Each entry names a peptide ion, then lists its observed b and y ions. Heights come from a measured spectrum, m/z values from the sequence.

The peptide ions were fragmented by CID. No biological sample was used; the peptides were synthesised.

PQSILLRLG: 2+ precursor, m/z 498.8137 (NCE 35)
226.119|300(b2) 229.658|30(y4(2+)) 313.151|100(b3) 345.224|130(y3) 386.258|20(y7(2+)) 404.756|230(b7(2+)) 426.235|60(b4) 450.287|40(y8(2+)) 458.309|190(y4) 461.298|130(b8(2+))
539.319|40(b5) 571.393|290(y5) 652.403|40(b6) 684.477|180(y6) 771.509|999(y7) 808.504|30(b7) 899.567|70(y8)

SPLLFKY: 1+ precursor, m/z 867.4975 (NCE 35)
298.176|230(b3) 310.176|80(y2) 411.260|509(b4) 457.245|240(y3) 558.329|999(b5) 570.329|240(y4) 683.413|100(y5) 686.424|629(b6) 780.465|120(y6)

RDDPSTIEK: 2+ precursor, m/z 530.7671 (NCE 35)
272.135|50(b2) 276.155|60(y2) 387.162|999(b3) 389.239|40(y3) 452.717|20(y8(2+)) 484.215|10(b4) 490.287|20(y4) 571.247|30(b5) 672.295|100(b6) 674.372|899(y6)
785.379|210(b7) 789.399|40(y7) 914.421|240(b8)

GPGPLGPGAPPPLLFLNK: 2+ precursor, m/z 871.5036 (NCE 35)
261.156|10(y2) 374.240|20(y3) 422.240|60(b5) 479.261|100(b6) 521.308|60(y4) 555.340|20(y10(2+)) 632.377|20(y12(2+)) 633.336|40(b8) 634.392|30(y5) 660.887|20(y13(2+))
704.373|260(b9) 765.956|100(y15(2+)) 794.466|100(y16(2+)) 801.425|20(b10) 842.993|20(y17(2+)) 844.529|30(y7) 941.582|50(y8) 1038.635|999(y9) 1108.615|60(b13) 1109.672|80(y10)
1166.693|30(y11) 1221.699|110(b14) 1263.746|450(y12) 1320.767|190(y13) 1368.767|60(b15) 1481.851|50(b16) 1587.926|10(y16) 1595.894|20(b17)

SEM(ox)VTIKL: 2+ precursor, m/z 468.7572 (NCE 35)
217.082|345(b2) 260.197|749(y2) 360.720|297(y6(2+)) 364.117|274(b3) 373.281|214(y3) 403.210|833(b7(2+)) 425.241|131(y7(2+)) 463.186|36(b4) 474.329|202(y4) 564.233|202(b5)
573.397|404(y5) 677.317|761(b6) 720.432|999(y6) 805.412|321(b7)